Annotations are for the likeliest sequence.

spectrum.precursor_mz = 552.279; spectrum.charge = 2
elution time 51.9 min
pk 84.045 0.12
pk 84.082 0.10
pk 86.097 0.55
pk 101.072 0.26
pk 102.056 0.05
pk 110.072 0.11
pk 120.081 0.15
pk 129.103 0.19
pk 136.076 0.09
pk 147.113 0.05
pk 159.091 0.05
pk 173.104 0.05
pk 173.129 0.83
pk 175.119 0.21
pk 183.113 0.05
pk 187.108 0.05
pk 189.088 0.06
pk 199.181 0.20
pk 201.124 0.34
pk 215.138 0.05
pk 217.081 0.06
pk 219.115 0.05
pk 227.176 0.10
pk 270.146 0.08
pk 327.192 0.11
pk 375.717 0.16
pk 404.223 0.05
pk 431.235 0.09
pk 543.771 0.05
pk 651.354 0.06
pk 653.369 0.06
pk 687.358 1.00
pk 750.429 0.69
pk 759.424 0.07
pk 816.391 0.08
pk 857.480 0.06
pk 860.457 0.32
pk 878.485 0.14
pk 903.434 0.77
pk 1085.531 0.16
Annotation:
ion	m/z
y1 +R	175.119
y3 +TQ	404.223
y5 +PW	687.358
y7 +SE	903.434
b2 +SI	201.124
b2-H2O	183.113
b3-H2O	270.146
a2	173.129
p-NH3++	543.771
internal SE-CO	189.088
internal SE	217.081
E-H2O immonium	84.045
L/I immonium	86.097
Q immonium	101.072
E immonium	102.056
W immonium	159.091
Peptide candidates:
* SISEPWTQR - 0.99
Theoretical neutral mass: 1102.5407 Da; Protein: A-kinase anchor protein 11 (AKAP11, Q9UKA4); Protein positions: 271-279; Neutral mass: 1102.543 Da; Stretches of unproven order: S1-I2, S3-E4, P5-W6, T7-Q8

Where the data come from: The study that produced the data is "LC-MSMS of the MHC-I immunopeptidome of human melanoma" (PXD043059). Organism: Homo sapiens. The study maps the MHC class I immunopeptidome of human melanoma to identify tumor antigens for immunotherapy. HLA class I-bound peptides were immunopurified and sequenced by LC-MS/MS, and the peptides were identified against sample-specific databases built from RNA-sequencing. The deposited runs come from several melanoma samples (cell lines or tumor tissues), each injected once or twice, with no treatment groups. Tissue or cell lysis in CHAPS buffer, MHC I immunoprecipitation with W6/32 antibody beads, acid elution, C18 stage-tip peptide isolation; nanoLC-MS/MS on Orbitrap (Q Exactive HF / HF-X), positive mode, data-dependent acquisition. Conditions of this sample: extract: MHC class I immunoprecipitated peptides. Keep in mind that nobody digested this sample with a protease before measuring it.